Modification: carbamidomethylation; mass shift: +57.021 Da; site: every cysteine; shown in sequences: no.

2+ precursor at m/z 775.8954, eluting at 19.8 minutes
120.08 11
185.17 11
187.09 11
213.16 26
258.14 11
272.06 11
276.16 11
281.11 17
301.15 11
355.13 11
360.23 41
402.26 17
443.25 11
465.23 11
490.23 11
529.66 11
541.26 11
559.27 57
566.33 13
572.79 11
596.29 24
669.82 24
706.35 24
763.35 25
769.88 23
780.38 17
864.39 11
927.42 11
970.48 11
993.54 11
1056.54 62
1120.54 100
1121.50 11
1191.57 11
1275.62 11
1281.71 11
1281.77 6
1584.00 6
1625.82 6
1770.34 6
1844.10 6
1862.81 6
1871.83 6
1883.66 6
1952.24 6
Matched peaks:
  276.16 y2
  559.27 y5
  706.35 y6
  763.35 y7
  1120.54 y10
  1191.57 y11
  596.29 y11^2
  669.82 y12^2
  213.16 b2
  360.23 b3
  541.26 y5-H2O
  1056.54 y10-CH4SO
  185.17 a2
Sequence: IVFAPLM(+15.99)GFPADEK, 0.90
Modified residues: oxidation on M7 | Formula: C73H111N15O20S | Calculated mass: 1549.7851 Da | Bond coverage: 7 of 13 | Observed mass: 1549.776 Da

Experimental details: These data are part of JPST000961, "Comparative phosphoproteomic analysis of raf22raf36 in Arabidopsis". Sample origin: Arabidopsis thaliana. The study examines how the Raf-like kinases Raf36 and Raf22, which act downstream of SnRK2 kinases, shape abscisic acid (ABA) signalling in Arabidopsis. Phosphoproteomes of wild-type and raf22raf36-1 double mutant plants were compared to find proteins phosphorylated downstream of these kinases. Protease for the digest: trypsin. Instrument = TripleTOF 5600.